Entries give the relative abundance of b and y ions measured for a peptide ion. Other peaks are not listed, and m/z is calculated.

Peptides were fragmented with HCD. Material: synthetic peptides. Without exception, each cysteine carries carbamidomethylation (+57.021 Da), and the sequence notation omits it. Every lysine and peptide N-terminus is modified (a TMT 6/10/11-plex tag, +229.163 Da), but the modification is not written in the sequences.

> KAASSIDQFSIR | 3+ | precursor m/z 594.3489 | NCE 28
566.342   1000 = b7²⁺
650.362   360 = y5
175.119   280 = y1
365.255   240 = b3²⁺
630.372   210 = b8²⁺
452.287   150 = b5²⁺
408.771   140 = b4²⁺
329.736   120 = b2²⁺
508.829   110 = b6²⁺
294.218   100 = b1²⁺
747.422   90 = b10²⁺
703.906   80 = b9²⁺
765.389   60 = y6
522.303   40 = y4
803.964   40 = b11²⁺
1052.537   40 = y9
375.235   30 = y3
965.505   30 = y8
288.203   20 = y2
1123.574   20 = y10
658.465   10 = b2
1194.611   10 = y11

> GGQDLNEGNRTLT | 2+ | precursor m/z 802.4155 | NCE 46
587.299   1000 = b4
287.192   200 = b1
472.272   160 = b3
814.426   160 = b6
344.213   150 = b2
700.383   150 = b5
661.363   100 = y6
1017.532   70 = y9
490.298   60 = y4
943.468   60 = b7
1000.490   40 = b8
635.820   30 = b10²⁺
1114.533   30 = b9
120.066   20 = y1
233.150   20 = y2
790.405   20 = y7
904.448   20 = y8
1132.559   20 = y10

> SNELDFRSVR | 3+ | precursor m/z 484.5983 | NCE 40
332.698   1000 = y5²⁺
560.288   280 = b3
175.119   240 = y1
788.399   210 = b5
361.219   190 = y3
431.245   180 = b2
317.202   70 = b1
673.372   50 = b4
259.164   30 = y4²⁺
274.187   30 = y2
446.754   30 = y7²⁺
546.288   20 = b7²⁺
639.338   20 = b9²⁺
390.212   10 = y6²⁺
568.296   10 = y9²⁺
664.389   10 = y5

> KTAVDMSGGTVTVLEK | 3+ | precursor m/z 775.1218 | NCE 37
487.308   1000 = b5²⁺
376.276   540 = y1
618.402   510 = y3
818.518   380 = y5
505.318   360 = y2
653.365   360 = b9²⁺
703.889   360 = b10²⁺
717.471   240 = y4
552.828   180 = b6²⁺
596.344   180 = b7²⁺
624.855   160 = b8²⁺
380.260   140 = b3²⁺
973.608   140 = b5
753.424   110 = b11²⁺
429.794   90 = b4²⁺
803.947   90 = b12²⁺
917.587   90 = y6
1075.656   60 = y8
344.742   50 = b2²⁺
587.428   50 = b1
759.513   50 = b3
1132.677   50 = y9
858.581   40 = b4
1104.649   40 = b6
1191.681   40 = b7
1219.710   40 = y10
1305.724   40 = b9
1350.750   40 = y11
1406.771   40 = b10
688.476   30 = b2
1248.702   30 = b8
294.218   20 = b1²⁺
853.482   20 = b13²⁺
1018.635   20 = y7
1465.777   10 = y12
1606.887   10 = b12